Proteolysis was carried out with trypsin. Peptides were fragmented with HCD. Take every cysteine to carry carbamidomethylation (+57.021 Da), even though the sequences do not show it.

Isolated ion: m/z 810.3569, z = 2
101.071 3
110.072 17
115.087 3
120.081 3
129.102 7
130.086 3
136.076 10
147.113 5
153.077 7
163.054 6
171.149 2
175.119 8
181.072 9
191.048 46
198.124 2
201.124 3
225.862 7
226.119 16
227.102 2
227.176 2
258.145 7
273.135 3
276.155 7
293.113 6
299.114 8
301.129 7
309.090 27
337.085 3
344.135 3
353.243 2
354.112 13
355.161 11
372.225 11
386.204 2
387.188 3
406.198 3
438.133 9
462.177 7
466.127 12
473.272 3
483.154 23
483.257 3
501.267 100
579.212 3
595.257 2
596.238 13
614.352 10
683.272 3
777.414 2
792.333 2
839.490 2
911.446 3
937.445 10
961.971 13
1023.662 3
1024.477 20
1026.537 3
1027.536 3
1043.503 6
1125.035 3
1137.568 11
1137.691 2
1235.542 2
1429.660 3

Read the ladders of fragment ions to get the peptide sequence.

Neutral precursor mass: 1618.699 Da, from m/z 810.3569 at charge 2+.

y-ion series, C-terminus onward, starting at 19.018 (water plus a proton):
y1 147.113: +128.095 = K
y2 276.155: +129.042 = E
y4 501.267: +225.112 = a gap that may be P + Q (this step gives no order)
y5 614.352: +113.085 = L/I
y6 777.414: +163.062 = Y
y7 937.445: +160.031 = C(+57.02)
y8 1024.477: +87.032 = S
y9 1137.568: +113.091 = L/I
y11 1429.660: +292.092 = a gap that may be E + Y (this step gives no order)
Taking the last y ion from MH+ leaves 190.05 = M(+15.99) with the terminal +43.01

b ladder as read from the N-terminus, with a proton (1.007) as the base:
b1 191.048: +190.041 = M(+15.99) with the terminal +43.01
b2 354.112: +163.064 = Y
b3 483.154: +129.042 = E
b4 596.238: +113.084 = L/I
b5 683.272: +87.034 = S

What the steps support is (+43.01)-M(+15.99)YELSCYL[225.112 Da]EK; they leave the rest open. I and L are not distinguished.

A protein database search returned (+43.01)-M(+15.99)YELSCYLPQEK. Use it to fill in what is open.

Gap 225.112 -> PQ (225.111)
The peptide's calculated mass is 1618.701 Da.

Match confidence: 90%
Assignments:
mz,ion
101.071,imm Q
129.102,y(1)-H2O
130.086,y(1)-NH3
136.076,imm Y
147.113,y(1)
163.054,a(1)
191.048,b(1)
198.124,int. PQ-CO
201.124,int. LS
226.119,int. PQ
258.145,y(2)-H2O
276.155,y(2)
293.113,int. YE
354.112,b(2)
355.161,int. PQE
386.204,y(3)-H2O
387.188,y(3)-NH3
406.198,int. YEL
483.154,b(3)
483.257,y(4)-H2O
501.267,y(4)
596.238,b(4)
614.352,y(5)
683.272,b(5)
777.414,y(6)
937.445,y(7)
1024.477,y(8)
1137.568,y(9)
1429.660,y(11)